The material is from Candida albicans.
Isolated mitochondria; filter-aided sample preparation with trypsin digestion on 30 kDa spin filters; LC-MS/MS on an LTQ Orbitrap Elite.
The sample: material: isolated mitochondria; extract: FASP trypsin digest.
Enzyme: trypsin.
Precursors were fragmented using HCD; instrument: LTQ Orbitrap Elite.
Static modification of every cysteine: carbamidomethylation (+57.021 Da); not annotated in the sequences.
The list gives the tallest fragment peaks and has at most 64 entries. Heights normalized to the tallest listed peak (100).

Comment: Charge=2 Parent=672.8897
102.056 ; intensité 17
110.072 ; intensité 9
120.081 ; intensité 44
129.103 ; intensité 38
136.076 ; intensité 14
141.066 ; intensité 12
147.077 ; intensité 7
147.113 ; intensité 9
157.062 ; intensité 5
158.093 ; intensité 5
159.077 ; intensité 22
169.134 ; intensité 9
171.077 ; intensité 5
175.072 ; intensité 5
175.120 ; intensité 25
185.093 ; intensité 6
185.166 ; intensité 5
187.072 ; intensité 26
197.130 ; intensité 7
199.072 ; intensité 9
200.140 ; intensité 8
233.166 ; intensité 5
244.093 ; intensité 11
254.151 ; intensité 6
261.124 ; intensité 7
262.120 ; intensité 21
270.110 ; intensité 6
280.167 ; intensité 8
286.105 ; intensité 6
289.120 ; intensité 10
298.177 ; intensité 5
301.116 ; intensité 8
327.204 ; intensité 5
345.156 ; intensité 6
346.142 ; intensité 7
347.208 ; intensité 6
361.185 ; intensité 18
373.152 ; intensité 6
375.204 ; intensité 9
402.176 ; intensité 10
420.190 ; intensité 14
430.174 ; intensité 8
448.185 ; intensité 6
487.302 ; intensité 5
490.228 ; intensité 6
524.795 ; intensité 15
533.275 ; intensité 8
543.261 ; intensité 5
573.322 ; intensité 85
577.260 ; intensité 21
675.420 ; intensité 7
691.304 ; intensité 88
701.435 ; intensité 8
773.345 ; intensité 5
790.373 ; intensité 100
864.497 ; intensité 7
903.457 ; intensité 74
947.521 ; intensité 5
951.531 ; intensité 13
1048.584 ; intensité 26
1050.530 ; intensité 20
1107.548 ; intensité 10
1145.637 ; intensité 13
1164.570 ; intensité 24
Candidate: AKPPSYTLAQLR
Certainty: 99%
Alternatives: none
Modified residues: none; Chemical formula: C61H101N17O17; Theoretical neutral mass: 1343.7561 Da; Intensity explained: 23%; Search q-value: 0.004; Species: Candida albicans; Neutral mass: 1343.765 Da; Termini: one end was not made by the enzyme
Fragment matches: 573.32 = y(10) 2+ | 1048.58 = y(9) | 175.12 = y(1) | 524.80 = y(9) 2+ | 136.08 = imm Y | 951.53 = y(8) | 1145.64 = y(10) | 701.44 = y(6) | 280.17 = b(3)-NH3 | 200.14 = b(2) | 864.50 = y(7) | 487.30 = y(4) | 158.09 = y(1)-NH3